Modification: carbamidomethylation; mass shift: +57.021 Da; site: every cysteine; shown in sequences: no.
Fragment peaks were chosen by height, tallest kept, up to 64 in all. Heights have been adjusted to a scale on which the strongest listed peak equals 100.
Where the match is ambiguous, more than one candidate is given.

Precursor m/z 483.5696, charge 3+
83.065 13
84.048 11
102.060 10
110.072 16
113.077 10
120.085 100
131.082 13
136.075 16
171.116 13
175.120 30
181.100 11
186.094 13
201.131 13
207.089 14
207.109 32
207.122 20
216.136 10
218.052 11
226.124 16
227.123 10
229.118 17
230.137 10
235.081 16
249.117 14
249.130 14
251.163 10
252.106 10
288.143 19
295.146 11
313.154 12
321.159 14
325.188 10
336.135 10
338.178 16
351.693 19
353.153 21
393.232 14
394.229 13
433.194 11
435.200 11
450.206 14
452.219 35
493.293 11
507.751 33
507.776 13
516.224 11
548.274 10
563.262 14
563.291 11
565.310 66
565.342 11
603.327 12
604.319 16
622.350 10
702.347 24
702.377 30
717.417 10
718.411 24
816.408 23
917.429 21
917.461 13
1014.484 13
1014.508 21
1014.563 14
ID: ASFEPTNHINYR (99%)
Modifications: none | Calculated mass: 1447.6844 Da | Mass error: +1.8 ppm | Intensity explained: 35% | Observed mass: 1447.687 Da
Ions assigned:
H immonium 110.072
a2 131.082
Y immonium 136.075
y1 175.120
y2-17 321.159
y2 338.178
y5^2+ 351.693
y3-17 435.200
internal PTNH 450.206
y3 452.219
y8^2+ 507.751
y4-17 548.274
internal PTNHI 563.291
y4 565.310
y5 702.377
y6 816.408
y7 917.461
y8 1014.508

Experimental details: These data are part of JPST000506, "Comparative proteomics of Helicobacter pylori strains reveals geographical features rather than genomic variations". Conditions of this sample: organism: Helicobacter pylori. The enzyme used for digestion was trypsin.